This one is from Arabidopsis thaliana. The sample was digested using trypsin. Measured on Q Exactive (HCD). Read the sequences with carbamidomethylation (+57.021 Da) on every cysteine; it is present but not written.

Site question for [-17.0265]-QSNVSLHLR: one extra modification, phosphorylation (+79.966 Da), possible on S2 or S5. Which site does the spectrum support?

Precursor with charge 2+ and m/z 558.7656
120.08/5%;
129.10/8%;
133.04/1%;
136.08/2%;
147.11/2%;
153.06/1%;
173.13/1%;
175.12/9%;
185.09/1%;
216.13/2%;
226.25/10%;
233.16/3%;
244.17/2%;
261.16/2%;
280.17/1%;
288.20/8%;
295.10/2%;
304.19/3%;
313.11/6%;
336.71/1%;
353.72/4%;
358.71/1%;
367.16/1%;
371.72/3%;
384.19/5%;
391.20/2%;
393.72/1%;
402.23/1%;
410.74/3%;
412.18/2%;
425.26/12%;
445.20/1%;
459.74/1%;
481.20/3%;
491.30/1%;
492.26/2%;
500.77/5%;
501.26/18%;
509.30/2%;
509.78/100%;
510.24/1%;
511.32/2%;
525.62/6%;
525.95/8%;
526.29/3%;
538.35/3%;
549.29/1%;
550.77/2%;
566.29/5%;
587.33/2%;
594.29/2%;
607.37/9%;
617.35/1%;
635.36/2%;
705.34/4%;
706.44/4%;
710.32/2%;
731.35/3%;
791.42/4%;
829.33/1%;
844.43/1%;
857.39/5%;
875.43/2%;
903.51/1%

A modification at S5 accounts for b3 at 313.11, b4 at 412.18 and y5 at 705.34, whereas one at S2 does not. S5 bears the modification, and the peptide is [-17.0265]-QSNVS[+79.9663]LHLR.

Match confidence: 0.99
Matched peaks:
175.12 y1
288.20 y2
425.26 y3
538.35 y4
705.34 y5
313.11 b3
412.18 b4
829.33 b7
607.37 y5-H3PO4
304.19 y5-H3PO4++
706.44 y6-H3PO4
353.72 y6-H3PO4++
410.74 y7-H3PO4++
295.10 b3-H2O
481.20 b5-H3PO4
594.29 b6-H3PO4
731.35 b7-H3PO4
844.43 b8-H3PO4
384.19 a4
509.78 precursor-H3PO4++